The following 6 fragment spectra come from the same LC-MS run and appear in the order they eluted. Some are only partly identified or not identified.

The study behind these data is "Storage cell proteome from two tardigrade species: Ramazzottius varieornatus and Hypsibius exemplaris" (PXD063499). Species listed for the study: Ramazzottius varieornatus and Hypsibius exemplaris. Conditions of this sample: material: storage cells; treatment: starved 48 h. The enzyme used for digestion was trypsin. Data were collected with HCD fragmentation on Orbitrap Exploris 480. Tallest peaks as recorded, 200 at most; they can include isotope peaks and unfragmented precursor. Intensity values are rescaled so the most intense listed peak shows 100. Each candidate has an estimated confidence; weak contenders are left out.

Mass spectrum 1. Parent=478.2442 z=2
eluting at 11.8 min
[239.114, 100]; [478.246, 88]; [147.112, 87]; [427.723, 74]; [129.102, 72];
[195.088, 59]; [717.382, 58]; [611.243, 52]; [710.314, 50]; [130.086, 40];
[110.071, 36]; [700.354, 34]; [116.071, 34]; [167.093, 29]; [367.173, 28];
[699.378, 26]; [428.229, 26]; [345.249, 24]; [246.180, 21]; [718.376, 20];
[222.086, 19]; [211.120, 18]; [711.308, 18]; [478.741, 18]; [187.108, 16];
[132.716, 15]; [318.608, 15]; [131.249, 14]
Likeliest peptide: THQEDVVK
Confidence: 95%
Elemental formula: C40H66N12O15
Calculated mass: 954.4771 Da
Ions assigned:
imm. H	110.071
y1-H2O+	129.102
y1-NH3+	130.086
y1+	147.112
a2+	211.120
b2+	239.114
y2+	246.180
y3+	345.249
b3+	367.173
y7++	427.723
y7++ M+1	428.229
precursor++	478.246
b5+	611.243
y6-H2O+	699.378
y6-NH3+	700.354
b6+	710.314
y6+	717.382

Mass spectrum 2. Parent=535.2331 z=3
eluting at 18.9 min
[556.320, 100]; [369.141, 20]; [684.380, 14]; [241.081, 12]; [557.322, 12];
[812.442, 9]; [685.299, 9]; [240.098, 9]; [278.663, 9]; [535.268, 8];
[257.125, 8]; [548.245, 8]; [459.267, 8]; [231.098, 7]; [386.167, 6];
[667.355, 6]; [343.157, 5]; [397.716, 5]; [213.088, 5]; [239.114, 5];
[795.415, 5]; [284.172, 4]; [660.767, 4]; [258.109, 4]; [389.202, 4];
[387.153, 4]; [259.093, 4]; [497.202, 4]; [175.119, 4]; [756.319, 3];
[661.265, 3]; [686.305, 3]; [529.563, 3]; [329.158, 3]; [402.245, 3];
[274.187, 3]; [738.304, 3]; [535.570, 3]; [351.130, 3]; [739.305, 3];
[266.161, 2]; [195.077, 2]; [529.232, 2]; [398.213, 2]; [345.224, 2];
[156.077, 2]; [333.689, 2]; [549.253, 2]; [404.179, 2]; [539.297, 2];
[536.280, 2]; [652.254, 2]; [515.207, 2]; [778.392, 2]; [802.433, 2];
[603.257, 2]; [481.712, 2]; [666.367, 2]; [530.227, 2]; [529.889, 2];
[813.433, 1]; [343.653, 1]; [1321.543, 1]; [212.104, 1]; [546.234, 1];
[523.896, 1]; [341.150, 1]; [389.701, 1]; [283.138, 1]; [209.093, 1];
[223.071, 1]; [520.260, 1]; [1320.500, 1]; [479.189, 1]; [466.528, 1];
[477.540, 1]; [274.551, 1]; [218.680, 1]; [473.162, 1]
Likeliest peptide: DRFEHYNENDHK
Confidence: 70%
Other candidates: another sequence or form (30%)
Ions assigned:
y4++	257.125
y2-H2O+	266.161
y2+	284.172
b5++	343.157
b7++	481.712
precursor-H2O+++	529.232
precursor-NH3+++	529.563
b8++	546.234
b4+	548.245
b4+ M+1	549.253
b9++	603.257
b10-NH3++	652.254
b10++	660.767
b10++ M+1	661.265
b5+	685.299
b5+ M+1	686.305
y6-H2O+	738.304
y6+	756.319
b10+	1320.500
Likely interfering peptide: EEQQPGGAVR [z=2] - y1+ 175.119, b2+ 259.093, y2+ 274.187, y3+ 345.224, b3+ 387.153, y4+ 402.245, y5+ 459.267, b4+ 515.207, y6+ 556.320, y7+ 684.380, y8+ 812.442

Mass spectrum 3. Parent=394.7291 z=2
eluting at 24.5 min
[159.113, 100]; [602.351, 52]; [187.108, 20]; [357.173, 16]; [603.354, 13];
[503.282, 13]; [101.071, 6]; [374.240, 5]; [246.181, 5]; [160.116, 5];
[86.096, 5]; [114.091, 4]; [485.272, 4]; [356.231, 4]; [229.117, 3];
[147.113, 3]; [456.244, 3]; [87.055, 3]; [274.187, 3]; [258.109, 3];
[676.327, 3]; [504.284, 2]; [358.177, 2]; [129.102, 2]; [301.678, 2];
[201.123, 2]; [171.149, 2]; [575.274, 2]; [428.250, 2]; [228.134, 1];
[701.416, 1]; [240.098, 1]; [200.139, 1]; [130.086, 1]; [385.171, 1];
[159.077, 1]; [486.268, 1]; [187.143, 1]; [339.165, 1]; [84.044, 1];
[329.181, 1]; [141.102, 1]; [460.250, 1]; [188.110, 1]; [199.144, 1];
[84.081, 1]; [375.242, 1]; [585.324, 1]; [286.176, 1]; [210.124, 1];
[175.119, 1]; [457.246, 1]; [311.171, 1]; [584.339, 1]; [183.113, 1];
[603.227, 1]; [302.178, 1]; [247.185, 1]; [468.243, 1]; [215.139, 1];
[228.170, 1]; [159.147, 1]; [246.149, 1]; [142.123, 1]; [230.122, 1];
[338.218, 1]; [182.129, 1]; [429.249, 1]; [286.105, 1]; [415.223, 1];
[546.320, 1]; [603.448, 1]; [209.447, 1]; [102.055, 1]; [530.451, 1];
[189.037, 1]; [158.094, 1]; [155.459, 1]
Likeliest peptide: SVVEQVK
Confidence: 98%
Elemental formula: C34H61N9O12
Calculated mass: 787.4440 Da
Ions assigned:
imm. E-H2O	84.044
imm. K-NH3	84.081
imm. Q	101.071
imm. E	102.055
y1-H2O+	129.102
y1-NH3+	130.086
y1+	147.113
a2+	159.113
a2+ M+1	160.116
internal-VV-CO	171.149
b2+	187.108
b2+ M+1	188.110
internal-VV	199.144
internal-QV-CO	200.139
internal-VE-CO	201.123
internal-QV	228.134
y2-H2O+	228.170
internal-VE	229.117
internal-VE M+1	230.122
internal-EQ-H2O	240.098
y2+	246.181
y2+ M+1	247.185
internal-EQ	258.109
b3+	286.176
y5++	301.678
y5++ M+1	302.178
y3-H2O+	356.231
y3+	374.240
y3+ M+1	375.242
b4+	415.223
internal-VVEQ	456.244
internal-VVEQ M+1	457.246
y4-H2O+	485.272
y4+	503.282
y4+ M+1	504.284
y5-H2O+	584.339
y5-NH3+	585.324
y5+	602.351
y5+ M+1	603.354
y6+	701.416

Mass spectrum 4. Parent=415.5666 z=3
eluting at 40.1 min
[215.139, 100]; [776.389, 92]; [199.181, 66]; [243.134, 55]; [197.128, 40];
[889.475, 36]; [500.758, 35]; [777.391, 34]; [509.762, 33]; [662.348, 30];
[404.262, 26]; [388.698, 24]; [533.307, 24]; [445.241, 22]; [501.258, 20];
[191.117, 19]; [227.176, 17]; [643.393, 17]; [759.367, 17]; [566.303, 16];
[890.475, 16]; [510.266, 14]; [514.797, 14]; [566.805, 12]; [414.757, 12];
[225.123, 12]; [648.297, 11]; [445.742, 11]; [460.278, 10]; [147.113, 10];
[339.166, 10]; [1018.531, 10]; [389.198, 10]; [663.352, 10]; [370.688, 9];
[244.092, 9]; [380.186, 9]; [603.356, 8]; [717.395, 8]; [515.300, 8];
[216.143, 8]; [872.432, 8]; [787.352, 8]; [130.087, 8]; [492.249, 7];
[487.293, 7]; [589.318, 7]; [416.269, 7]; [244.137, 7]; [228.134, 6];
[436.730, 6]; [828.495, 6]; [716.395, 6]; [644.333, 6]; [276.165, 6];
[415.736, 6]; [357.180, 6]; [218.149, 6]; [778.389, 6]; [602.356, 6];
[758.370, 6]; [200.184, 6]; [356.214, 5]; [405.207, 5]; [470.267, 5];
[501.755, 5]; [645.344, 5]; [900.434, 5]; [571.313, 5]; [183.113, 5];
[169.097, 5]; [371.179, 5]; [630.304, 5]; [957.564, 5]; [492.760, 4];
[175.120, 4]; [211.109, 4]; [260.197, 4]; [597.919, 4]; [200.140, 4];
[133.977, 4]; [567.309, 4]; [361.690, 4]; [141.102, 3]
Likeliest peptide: LLEINEETRK
Confidence: 99%
Elemental formula: C53H93N15O19
Calculated mass: 1243.6772 Da
Ions assigned:
y1-NH3+	130.087
y1+	147.113
a2+	199.181
internal-IN-CO	200.140
a2+ M+1	200.184
internal-LE-CO	215.139
internal-LE-CO M+1	216.143
internal-LE-H2O	225.123
b2+	227.176
internal-IN	228.134
internal-LE	243.134
internal-NE	244.092
internal-LE M+1	244.137
internal-EIN-H2O	339.166
b3+	356.214
internal-EIN	357.180
y6-NH3++	380.186
y6++	388.698
y6++ M+1	389.198
y3+	404.262
y7-NH3++	436.730
y7++	445.241
y7++ M+1	445.742
y8-H2O++	500.758
y8-H2O++ M+1	501.258
y8-H2O++ M+2	501.755
y8++	509.762
y8++ M+1	510.266
y4+	533.307
y9++	566.303
y9++ M+1	566.805
y9++ M+2	567.309
y5-H2O+	644.333
y5+	662.348
y5+ M+1	663.352
y6-H2O+	758.370
y6-NH3+	759.367
y6+	776.389
y6+ M+1	777.391
y6+ M+2	778.389
y7+	889.475
y7+ M+1	890.475

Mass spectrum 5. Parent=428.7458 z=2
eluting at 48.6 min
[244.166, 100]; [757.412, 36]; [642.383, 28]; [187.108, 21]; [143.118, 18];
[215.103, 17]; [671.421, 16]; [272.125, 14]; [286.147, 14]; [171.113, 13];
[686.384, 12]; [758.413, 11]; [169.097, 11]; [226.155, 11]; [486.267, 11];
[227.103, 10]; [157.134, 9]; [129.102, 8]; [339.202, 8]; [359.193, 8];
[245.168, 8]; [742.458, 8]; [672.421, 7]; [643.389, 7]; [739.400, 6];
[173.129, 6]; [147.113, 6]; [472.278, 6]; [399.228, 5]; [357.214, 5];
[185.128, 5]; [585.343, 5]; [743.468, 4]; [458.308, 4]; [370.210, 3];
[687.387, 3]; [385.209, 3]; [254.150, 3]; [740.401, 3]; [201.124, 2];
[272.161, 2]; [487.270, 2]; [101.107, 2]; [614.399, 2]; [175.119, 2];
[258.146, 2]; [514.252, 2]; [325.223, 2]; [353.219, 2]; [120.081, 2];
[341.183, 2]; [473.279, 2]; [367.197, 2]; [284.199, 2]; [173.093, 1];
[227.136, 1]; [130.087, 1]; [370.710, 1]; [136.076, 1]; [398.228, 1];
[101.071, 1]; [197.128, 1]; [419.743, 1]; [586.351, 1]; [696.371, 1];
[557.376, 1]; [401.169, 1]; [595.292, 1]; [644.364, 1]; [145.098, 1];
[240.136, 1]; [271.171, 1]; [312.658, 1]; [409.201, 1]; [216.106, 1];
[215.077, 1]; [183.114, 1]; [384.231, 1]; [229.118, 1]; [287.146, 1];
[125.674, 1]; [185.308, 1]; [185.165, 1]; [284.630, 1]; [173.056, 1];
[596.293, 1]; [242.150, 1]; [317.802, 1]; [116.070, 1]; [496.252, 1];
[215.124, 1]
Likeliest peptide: VDGLIDPK
Confidence: 90%
Elemental formula: C38H65N9O13
Calculated mass: 855.4702 Da
Ions assigned:
imm. K	101.107
y1-H2O+	129.102
y1-NH3+	130.087
internal-GL-CO	143.118
y1+	147.113
internal-GL	171.113
internal-DG	173.056
a2+	187.108
internal-ID-CO	201.124
b2+	215.103
b2+ M+1	216.106
y2-H2O+	226.155
y2-NH3+	227.136
internal-ID	229.118
y2+	244.166
y2+ M+1	245.168
b3+	272.125
internal-GLI	284.199
y3-H2O+	341.183
a4+	357.214
y3+	359.193
b4-H2O+	367.197
b4+	385.209
y4+	472.278
y4+ M+1	473.279
y6+	642.383
y6+ M+1	643.389
y7-H2O+	739.400
y7-H2O+ M+1	740.401
y7+	757.412
y7+ M+1	758.413

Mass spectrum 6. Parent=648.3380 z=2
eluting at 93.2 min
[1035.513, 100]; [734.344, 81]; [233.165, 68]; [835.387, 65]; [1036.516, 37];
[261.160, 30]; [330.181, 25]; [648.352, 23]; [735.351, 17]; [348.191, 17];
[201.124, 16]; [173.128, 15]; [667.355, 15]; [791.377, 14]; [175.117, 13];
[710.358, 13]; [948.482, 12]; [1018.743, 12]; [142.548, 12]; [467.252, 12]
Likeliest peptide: FLSITPEAFDR
Confidence: 90%
Elemental formula: C60H90N14O18
Calculated mass: 1294.6558 Da
Ions assigned:
internal-LS-CO	173.128
y1+	175.117
internal-LS	201.124
a2+	233.165
b2+	261.160
b3-H2O+	330.181
b3+	348.191
y6+	734.344
y6+ M+1	735.351
y7+	835.387
y8+	948.482
y9+	1035.513
y9+ M+1	1036.516